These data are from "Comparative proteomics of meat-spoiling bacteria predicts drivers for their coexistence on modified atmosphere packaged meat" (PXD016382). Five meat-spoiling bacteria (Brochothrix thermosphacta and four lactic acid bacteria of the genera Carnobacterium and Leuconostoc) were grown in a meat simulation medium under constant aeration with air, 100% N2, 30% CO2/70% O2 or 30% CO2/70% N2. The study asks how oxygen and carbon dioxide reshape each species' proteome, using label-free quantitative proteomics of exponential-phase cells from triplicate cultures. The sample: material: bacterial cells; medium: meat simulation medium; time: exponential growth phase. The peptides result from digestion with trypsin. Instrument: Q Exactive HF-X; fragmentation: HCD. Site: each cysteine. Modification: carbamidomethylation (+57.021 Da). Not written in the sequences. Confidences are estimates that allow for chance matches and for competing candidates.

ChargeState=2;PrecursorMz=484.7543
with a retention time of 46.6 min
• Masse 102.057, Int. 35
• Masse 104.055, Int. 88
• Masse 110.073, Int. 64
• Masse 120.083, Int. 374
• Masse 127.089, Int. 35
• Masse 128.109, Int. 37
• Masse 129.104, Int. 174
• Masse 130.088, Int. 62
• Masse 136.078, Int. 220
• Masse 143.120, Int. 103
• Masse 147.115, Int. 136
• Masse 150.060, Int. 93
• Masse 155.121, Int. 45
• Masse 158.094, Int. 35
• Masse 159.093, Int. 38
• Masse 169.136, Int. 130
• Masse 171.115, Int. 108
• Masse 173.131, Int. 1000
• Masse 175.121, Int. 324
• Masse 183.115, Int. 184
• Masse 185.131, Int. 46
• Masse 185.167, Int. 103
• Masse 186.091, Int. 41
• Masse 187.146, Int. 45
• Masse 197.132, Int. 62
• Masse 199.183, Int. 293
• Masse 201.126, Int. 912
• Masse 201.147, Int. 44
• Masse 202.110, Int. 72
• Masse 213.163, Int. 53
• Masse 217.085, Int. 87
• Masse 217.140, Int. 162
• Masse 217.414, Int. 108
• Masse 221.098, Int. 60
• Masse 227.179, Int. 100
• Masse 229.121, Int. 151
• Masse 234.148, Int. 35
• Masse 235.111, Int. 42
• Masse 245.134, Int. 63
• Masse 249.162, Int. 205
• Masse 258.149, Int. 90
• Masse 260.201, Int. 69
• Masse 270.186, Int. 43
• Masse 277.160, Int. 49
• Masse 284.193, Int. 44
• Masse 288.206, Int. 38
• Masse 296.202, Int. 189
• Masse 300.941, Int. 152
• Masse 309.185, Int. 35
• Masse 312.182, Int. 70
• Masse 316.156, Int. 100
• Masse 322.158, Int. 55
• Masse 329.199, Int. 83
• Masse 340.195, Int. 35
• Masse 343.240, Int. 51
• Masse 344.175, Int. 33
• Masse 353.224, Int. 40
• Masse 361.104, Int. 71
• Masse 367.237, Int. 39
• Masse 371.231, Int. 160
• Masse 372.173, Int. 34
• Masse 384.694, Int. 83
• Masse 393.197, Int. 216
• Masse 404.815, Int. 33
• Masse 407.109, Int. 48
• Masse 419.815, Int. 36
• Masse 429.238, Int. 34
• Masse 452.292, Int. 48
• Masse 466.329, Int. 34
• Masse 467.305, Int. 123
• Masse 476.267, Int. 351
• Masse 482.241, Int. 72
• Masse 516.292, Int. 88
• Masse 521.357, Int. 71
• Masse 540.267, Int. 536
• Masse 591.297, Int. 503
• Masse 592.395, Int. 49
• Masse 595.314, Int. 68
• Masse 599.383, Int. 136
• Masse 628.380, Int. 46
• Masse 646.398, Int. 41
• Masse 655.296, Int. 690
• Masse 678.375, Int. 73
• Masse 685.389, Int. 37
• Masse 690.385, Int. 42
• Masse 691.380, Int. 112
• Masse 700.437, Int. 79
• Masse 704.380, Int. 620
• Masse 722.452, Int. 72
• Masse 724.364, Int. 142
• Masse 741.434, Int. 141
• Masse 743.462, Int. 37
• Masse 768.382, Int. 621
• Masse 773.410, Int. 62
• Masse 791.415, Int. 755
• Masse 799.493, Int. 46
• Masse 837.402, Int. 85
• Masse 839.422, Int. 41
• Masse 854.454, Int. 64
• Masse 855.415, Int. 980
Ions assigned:
- y1, 175.121
- y2, 322.158
- y3, 393.197
- y4, 540.267
- y5, 655.296
- y6, 768.382
- y6++, 384.694
- y7, 855.415
- b2, 201.126
- b4, 429.238
- y1-NH3, 158.094
- y3-CH4SO, 329.199
- y4-CH4SO, 476.267
- y5-CH4SO, 591.297
- y6-CH4SO, 704.380
- y7-CH4SO, 791.415
- y7-H2O, 837.402
- b2-H2O, 183.115
- b3-H2O, 296.202
- a2, 173.131
- internal LD, 229.121
- internal SLD, 316.156
- immonium M, 104.055
- immonium F, 120.083
Best candidate: ISLDFAM(ox)R (prob. 0.99)
Calculated mass: 967.4797 Da
Error: +14.8 ppm
Share of listed intensity explained: 61%
Bonds covered: 7 of 7
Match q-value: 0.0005
Measured neutral mass: 967.494 Da
Looks chimeric with: IGVTPIEIK [z=2] - y1 147.115, b2 171.115, y2 260.201, b3 270.186, b4 371.231, y5 599.383, y6 700.437